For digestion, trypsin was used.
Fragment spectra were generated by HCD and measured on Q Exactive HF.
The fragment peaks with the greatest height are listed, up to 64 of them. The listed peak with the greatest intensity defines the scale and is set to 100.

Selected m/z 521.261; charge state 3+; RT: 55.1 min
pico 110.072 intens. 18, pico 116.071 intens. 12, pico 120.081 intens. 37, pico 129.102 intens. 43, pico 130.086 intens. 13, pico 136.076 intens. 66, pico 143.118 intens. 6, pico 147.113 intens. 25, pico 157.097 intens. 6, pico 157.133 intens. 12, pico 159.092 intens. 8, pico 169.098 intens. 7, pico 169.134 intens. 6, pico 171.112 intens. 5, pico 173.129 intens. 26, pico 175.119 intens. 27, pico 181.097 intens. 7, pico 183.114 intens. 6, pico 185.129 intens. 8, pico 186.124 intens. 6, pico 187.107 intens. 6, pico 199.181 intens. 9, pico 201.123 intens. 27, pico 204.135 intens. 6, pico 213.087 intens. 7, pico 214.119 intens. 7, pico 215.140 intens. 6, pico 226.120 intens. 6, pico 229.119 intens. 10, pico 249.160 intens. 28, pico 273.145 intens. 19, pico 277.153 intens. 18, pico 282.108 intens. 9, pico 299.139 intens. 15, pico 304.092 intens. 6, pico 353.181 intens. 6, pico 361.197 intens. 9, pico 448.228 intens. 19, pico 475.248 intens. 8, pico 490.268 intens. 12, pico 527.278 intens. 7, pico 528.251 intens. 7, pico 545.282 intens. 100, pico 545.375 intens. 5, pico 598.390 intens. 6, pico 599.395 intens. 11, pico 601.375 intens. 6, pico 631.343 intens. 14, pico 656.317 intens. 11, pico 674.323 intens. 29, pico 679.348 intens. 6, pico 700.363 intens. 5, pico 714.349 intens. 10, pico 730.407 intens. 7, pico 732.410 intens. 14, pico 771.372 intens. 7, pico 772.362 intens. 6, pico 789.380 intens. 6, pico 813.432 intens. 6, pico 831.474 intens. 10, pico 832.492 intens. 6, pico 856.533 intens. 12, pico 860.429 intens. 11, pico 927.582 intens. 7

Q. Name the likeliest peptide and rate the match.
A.
#1 YLVNPDSVEPSWR: 0.99

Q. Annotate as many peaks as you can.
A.
y4 545.282
imm Y 136.076
y5 674.323
a2 249.160
y1 175.119
int(VE-CO) 201.123
y4²⁺ 273.145
y3 448.228
b2 277.153
b4 490.268
y7 860.429
y5-H2O 656.317
int(VE) 229.119
y2 361.197
imm W 159.092
y4-H2O 527.278
y4-NH3 528.251
int(SV-H2O) 169.098
int(PD) 213.087
b7-H2O 771.372
int(VN) 214.119
b7-NH3 772.362
int(VN-CO) 186.124
int(SV) 187.107
b7 789.380

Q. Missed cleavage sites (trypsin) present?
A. There are none.

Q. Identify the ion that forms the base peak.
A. That's y4 at m/z 545.282, in other words the last 4 residues (PSWR), charge 1+.

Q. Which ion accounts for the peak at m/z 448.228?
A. That's y3 at m/z 448.228, in other words the last 3 residues (SWR), charge 1+.

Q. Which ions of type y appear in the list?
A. y1, y2, y3, y4, y5 and y7.